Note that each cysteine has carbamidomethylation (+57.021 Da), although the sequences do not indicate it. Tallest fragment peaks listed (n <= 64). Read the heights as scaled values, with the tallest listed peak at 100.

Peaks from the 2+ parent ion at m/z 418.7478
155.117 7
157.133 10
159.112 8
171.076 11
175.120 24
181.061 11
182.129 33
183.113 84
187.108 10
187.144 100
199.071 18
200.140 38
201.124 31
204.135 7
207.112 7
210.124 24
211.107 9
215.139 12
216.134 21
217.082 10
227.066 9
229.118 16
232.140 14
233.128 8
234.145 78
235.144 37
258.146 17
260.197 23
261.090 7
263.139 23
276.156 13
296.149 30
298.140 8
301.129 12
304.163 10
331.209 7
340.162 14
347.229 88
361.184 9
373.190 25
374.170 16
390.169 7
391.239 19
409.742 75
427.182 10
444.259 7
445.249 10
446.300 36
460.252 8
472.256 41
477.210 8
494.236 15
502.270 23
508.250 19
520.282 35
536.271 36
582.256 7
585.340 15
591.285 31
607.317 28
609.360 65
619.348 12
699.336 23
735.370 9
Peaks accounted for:
mz,ion
234.145,y2 +SK
347.229,y3 +L
446.300,y4 +V
609.360,y5 +Y
216.134,y2-H2O
215.139,y4-NH3++
210.124,b2-H2O
211.107,b2-NH3
373.190,b3-H2O
374.170,b3-NH3
472.256,b4-H2O
585.340,b5-H2O
200.140,a2
409.742,prec-H2O++
Sequence: QVYVLSK 98%
Modifications: none
Matched intensity: 37%
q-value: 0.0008
Cleavage: one end was not made by the enzyme
Order taken from the database: Q1-V2, S6-K7

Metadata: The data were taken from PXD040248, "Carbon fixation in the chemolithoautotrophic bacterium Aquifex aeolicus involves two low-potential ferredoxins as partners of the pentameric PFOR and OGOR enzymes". The sample material stems from Aquifex aeolicus. Experimental condition: strain: VF5; material: cells; medium: SME mineral medium with thiosulfate under H2/CO2; time: late exponential phase; extract: total protein extract (5% SDS), S-Trap digestion. The peptides come from proteins digested with trypsin. Which instrument and fragmentation? Q Exactive and HCD.